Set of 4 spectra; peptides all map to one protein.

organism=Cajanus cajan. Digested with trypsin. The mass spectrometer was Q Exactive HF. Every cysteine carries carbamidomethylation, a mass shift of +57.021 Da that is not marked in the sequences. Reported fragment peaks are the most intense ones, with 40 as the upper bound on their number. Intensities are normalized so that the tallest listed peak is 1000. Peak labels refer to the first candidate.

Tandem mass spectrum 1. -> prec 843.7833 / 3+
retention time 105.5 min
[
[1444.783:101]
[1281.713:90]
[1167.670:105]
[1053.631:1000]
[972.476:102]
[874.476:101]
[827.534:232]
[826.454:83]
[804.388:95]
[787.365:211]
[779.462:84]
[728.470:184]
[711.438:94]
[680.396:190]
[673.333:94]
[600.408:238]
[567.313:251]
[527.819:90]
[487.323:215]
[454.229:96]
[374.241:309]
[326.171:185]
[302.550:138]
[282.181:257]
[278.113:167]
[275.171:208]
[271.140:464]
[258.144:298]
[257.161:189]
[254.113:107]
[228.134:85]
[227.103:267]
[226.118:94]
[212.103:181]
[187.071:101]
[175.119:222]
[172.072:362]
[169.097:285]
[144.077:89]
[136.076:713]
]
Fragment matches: imm(Y) (136.08) | a2 (144.08) | int. PA (169.10) | b2 (172.07) | int. GE (187.07) | int. NP (212.10) | int. PE (227.10) | int. VQ (228.13) | b3-17 (254.11) | y2-18 (257.16) | y2-17 (258.14) | b3 (271.14) | y2 (275.17) | int. YN (278.11) | int. LPA (282.18) | int. PEV (326.17) | y3 (374.24) | int. PEVQ (454.23) | y4 (487.32) | int. PEVQL (567.31) | y5 (600.41) | int. PAIYNN (673.33) | int. PEVQLL (680.40) | y6-17 (711.44) | y6 (728.47) | b8-17 (787.37) | b8 (804.39) | y7 (827.53) | b10 (972.48) | y9 (1053.63) | y10 (1167.67) | y11 (1281.71) | y12 (1444.78)
Interpretation: NGVGEAYLPAIYNNPEVQLLVQK - 0.99

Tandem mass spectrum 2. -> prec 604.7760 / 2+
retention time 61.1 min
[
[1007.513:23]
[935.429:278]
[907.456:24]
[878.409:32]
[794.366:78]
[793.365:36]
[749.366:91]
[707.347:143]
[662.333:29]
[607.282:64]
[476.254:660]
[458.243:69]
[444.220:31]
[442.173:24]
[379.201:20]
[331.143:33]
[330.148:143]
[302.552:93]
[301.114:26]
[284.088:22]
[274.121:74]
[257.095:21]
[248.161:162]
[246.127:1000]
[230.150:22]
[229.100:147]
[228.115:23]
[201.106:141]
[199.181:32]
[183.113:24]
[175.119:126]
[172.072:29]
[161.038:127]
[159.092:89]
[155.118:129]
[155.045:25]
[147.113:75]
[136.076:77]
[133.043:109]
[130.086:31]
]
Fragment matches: y1-17 (130.09) | a1 (133.04) | y1 (147.11) | imm(W) (159.09) | int. PM-28 (201.11) | int. PM (229.10) | y2-18 (230.15) | a2 (246.13) | y2 (248.16) | b2 (274.12) | int. PMT (330.15) | b3 (331.14) | y3 (379.20) | b4-18 (442.17) | y4-18 (458.24) | y4 (476.25) | y5 (662.33) | y6 (749.37) | y7 (878.41) | y8 (935.43)
Interpretation: CIGESWPMTK - 0.99

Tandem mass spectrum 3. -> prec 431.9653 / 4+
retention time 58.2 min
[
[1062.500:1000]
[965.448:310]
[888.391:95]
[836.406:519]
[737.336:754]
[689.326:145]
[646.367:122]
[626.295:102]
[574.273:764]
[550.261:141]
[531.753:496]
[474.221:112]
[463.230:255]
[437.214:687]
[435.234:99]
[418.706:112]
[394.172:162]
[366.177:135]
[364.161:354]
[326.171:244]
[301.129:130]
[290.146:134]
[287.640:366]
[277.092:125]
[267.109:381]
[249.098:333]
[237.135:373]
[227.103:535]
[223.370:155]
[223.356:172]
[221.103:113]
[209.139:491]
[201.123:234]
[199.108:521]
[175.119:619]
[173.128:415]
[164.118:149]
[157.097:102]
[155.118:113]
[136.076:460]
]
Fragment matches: imm(Y) (136.08) | a2 (173.13) | y1 (175.12) | int. PE-28 (199.11) | b2 (201.12) | int. HV-28 (209.14) | int. PE (227.10) | int. HV (237.14) | int. EH-18 (249.10) | int. EH (267.11) | y4^2+ (287.64) | y2 (290.15) | int. YH (301.13) | int. VPE (326.17) | int. PEH (364.16) | int. EHV (366.18) | y6^2+ (418.71) | y3 (437.21) | int. PEHV (463.23) | y7-18^2+ (474.22) | y8^2+ (531.75) | y4 (574.27) | int. PEVYH (626.30) | int. PEHVPE (689.33) | y5 (737.34) | y6 (836.41) | y7 (965.45) | y8 (1062.50)
Interpretation: LSPEHVPEVYHFDR - 0.99

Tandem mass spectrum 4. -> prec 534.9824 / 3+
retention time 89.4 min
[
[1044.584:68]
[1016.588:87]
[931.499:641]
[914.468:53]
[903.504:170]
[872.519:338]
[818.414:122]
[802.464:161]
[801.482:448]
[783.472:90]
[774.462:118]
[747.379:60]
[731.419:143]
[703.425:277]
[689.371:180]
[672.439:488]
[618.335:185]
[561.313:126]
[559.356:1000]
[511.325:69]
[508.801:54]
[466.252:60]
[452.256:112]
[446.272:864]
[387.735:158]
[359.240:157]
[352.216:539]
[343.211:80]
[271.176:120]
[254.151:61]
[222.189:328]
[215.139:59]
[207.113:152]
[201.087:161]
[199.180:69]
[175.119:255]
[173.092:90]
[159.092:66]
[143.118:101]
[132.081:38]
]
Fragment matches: int. AE-28 (173.09) | y1 (175.12) | int. AE (201.09) | y2-17 (271.18) | y3 (359.24) | y4 (446.27) | b8^2+ (466.25) | y5 (559.36) | b4 (561.31) | b5 (618.34) | y6 (672.44) | a6 (703.43) | b6 (731.42) | y7-18 (783.47) | y7 (801.48) | y8 (872.52) | a8 (903.50) | b8-17 (914.47) | b8 (931.50) | a9 (1016.59) | b9 (1044.58)
Interpretation: RKFEGIAEIISAIR - 0.99

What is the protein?
S-methyl-5-thioribose kinase (KK1_008044, A0A151U7P3).

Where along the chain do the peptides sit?
CIGESWPMTK (69-78), LSPEHVPEVYHFDR (94-107), NGVGEAYLPAIYNNPEVQLLVQK (321-343), RKFEGIAEIISAIR (402-415).

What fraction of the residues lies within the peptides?
Of 417 residues, they cover 61 (15%).